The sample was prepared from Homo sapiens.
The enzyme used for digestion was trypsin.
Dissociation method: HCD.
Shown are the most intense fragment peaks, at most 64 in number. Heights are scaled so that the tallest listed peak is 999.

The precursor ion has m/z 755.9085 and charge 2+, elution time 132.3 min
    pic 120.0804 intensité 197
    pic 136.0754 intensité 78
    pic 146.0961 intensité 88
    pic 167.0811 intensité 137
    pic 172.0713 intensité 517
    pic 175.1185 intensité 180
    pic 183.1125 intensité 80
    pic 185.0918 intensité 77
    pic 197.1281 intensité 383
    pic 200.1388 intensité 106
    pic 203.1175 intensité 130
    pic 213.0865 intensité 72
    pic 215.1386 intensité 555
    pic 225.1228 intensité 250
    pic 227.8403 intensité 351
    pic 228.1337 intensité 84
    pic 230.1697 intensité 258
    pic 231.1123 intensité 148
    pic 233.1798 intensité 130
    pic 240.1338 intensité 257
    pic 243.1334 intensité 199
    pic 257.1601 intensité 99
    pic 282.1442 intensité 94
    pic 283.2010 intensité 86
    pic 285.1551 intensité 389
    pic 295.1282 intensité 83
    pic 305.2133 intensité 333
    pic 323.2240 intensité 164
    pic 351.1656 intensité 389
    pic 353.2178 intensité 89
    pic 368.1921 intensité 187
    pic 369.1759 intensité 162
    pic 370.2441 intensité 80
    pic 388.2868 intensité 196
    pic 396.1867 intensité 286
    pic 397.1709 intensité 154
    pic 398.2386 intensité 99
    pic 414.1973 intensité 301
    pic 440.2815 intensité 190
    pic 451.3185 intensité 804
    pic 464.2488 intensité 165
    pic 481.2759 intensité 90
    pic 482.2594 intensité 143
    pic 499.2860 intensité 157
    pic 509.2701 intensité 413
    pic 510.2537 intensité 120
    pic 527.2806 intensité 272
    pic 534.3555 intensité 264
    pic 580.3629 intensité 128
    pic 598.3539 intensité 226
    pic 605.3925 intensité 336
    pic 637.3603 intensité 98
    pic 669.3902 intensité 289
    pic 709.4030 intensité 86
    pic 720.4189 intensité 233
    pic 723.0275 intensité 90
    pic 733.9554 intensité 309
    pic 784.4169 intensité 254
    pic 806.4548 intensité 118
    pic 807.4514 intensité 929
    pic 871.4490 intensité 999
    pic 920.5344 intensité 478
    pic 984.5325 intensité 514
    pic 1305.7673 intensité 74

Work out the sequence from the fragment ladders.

The precursor m/z of 755.9085 at charge 2+ translates to a neutral mass of 1509.802 Da.

Starting from water plus a proton (19.018), the y series reads from the C-terminus:
y1 451.3185: +432.3007 = K(+304.21)
y2 598.3539: +147.0354 = M(+15.99)
y3 669.3902: +71.0363 = A
y4 784.4169: +115.0267 = D
y5 871.4490: +87.0321 = S
y6 984.5325: +113.0835 = L/I
Taking the last y ion from MH+ leaves 526.28 = a gap, not read here

b ladder, read from the N-terminal end, beginning with a proton (1.007):
b2 243.1334: +242.1261 = a gap, perhaps E + L/I
b4 414.1973: +171.0639 = a gap, perhaps G + N
b5 527.2806: +113.0833 = L/I

Result: <gap 242.1261><gap 171.0639>LLSDAM(+15.99)K(+304.21), incomplete where a mass is shown. Mass does not tell L from I, so L stands for either.

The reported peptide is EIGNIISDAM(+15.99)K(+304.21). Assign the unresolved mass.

EI accounts for the 242.1261 gap (calc. 242.127).
GN accounts for the 171.0639 gap (calc. 171.064).
Its calculated mass is 1509.803 Da, and the precursor gives 1509.802.

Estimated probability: 99%
Explained peaks: y1 at 451.32 | y2 at 598.35 | y3 at 669.39 | y4 at 784.42 | y5 at 871.45 | y6 at 984.53 | b2 at 243.13 | b4 at 414.20 | b5 at 527.28 | y2-CH4SO at 534.36 | y3-CH4SO at 605.39 | y4-CH4SO at 720.42 | y5-CH4SO at 807.45 | y6-CH4SO at 920.53 | b2-H2O at 225.12 | b3-H2O at 282.14 | b4-H2O at 396.19 | b4-NH3 at 397.17 | b5-H2O at 509.27 | b5-NH3 at 510.25 | a2 at 215.14 | a5 at 499.29 | int. IGN at 285.16 | int. IGNI at 398.24 | intact tag at 305.21